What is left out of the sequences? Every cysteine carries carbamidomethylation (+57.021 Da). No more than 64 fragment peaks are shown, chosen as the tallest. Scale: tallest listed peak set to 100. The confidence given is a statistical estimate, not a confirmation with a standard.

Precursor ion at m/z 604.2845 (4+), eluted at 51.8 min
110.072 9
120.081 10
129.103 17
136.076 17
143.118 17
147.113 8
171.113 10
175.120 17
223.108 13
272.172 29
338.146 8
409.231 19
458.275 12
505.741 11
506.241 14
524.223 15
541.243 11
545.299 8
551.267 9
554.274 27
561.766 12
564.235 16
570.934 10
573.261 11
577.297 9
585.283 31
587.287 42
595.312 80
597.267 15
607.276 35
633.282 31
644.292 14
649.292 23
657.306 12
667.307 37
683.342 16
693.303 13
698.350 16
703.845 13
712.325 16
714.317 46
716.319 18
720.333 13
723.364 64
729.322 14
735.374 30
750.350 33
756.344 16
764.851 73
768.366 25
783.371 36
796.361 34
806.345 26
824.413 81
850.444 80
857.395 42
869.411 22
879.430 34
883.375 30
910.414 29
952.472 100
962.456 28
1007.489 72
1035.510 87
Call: VASYEQHTHYVM[Oxidation]QTQWHPR
Probability: 90%
Calculated monoisotopic mass: 2413.1022 Da
Backbone bonds with an ion: 8 of 18
Protein: Beta'-coat protein (BN1205_062230, V5B518)
Precursor neutral mass: 2413.109 Da
Assignments: 110.072 [imm(H)], 136.076 [imm(Y)], 143.118 [a(2)], 171.113 [b(2)], 175.120 [y(1)], 272.172 [y(2)], 409.231 [y(3)], 577.297 [y(4)-H2O], 595.312 [y(4)], 607.276 [b(15)(3+)], 723.364 [y(5)], 824.413 [y(6)], 910.414 [b(15)(2+)], 952.472 [y(7)], 1035.510 [y(8)-CH4SO]

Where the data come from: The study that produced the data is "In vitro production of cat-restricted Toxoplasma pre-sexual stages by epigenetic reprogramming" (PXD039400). The study covers Homo sapiens and Toxoplasma gondii RH. Conditions of this sample: strain: RH AP2XII-1 mAID / AP2XI-2 mAID; material: infected human foreskin fibroblast cells; genotype: AP2XII-1 and AP2XI-2 conditional double knockdown (auxin-inducible degron); treatment: indole-3-acetic acid (AP2 depletion); time: 48 h; medium: DMEM with 10% fetal bovine serum. The digestion used trypsin. Run on Q Exactive HF.